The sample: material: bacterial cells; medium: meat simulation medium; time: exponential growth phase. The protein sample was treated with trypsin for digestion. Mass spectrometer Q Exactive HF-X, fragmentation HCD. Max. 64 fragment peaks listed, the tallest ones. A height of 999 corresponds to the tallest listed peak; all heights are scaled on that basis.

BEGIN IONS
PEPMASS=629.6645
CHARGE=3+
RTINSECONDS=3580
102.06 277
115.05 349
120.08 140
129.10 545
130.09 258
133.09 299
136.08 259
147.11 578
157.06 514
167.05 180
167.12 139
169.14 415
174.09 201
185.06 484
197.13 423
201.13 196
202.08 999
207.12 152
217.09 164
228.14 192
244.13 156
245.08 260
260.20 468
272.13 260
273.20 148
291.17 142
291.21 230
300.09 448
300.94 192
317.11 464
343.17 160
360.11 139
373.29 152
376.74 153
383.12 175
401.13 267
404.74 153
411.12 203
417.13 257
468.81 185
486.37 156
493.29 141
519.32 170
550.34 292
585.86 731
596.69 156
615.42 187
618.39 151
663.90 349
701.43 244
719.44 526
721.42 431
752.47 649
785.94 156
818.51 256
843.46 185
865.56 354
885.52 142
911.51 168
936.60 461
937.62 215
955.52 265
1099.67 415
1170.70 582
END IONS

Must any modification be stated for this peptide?
Nope.

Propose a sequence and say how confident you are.
1. SNDEDGVAYAIHELILK, almost certain

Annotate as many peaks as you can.
147.11 y1 | 260.20 y2 | 373.29 y3 | 486.37 y4 | 615.42 y5 | 752.47 y6 | 376.74 y6 2+ | 865.56 y7 | 936.60 y8 | 468.81 y8 2+ | 1099.67 y9 | 550.34 y9 2+ | 1170.70 y10 | 585.86 y10 2+ | 663.90 y12 2+ | 721.42 y13 2+ | 785.94 y14 2+ | 843.46 y15 2+ | 202.08 b2 | 317.11 b3 | 129.10 y1-H2O | 130.09 y1-NH3 | 185.06 b2-NH3 | 300.09 b3-NH3 | 174.09 a2 | 217.09 internal-DE-CO | 228.14 internal-GVA | 245.08 internal-DE | 272.13 internal-DGV | 343.17 internal-DGVA | 360.11 internal-DED | 417.13 internal-DEDG | 493.29 internal-IHEL | 102.06 immonium E | 136.08 immonium Y